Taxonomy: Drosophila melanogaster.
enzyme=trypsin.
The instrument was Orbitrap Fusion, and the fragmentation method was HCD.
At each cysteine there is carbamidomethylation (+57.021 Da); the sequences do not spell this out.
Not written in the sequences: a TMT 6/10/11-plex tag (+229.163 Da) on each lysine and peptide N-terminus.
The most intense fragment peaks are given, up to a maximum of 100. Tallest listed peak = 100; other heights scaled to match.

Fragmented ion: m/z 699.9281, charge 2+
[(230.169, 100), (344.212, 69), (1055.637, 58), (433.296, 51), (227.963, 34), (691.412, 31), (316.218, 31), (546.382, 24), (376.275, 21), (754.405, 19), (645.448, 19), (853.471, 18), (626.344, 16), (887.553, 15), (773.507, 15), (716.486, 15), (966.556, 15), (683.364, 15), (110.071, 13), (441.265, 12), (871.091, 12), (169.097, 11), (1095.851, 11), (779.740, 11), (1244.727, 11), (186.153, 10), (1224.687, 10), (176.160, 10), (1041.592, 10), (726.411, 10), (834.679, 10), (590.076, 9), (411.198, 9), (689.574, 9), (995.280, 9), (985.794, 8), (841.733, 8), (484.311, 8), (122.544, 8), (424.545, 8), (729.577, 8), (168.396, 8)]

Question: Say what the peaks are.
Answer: 376.275: y1; 433.296: y2; 546.382: y3; 645.448: y4; 716.486: y5; 773.507: y6; 887.553: y7; 1055.637: y9; 344.212: b1; 441.265: b2; 626.344: b4; 683.364: b5; 754.405: b6; 853.471: b7; 966.556: b8; 316.218: a1; 484.311: a3; 726.411: a6; 691.412: prec-NH3++; 169.097: int(PA); 411.198: int(PANGA); 230.169: tag ion

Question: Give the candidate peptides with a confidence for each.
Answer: NPANGAVIGK
Reliability: high

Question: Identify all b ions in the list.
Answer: b1, b2, b4, b5, b6, b7 and b8.

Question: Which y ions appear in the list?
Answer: y1, y2, y3, y4, y5, y6, y7 and y9.

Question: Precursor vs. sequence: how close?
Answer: The m/z calculates to 699.9271, so the error is +1.4 ppm.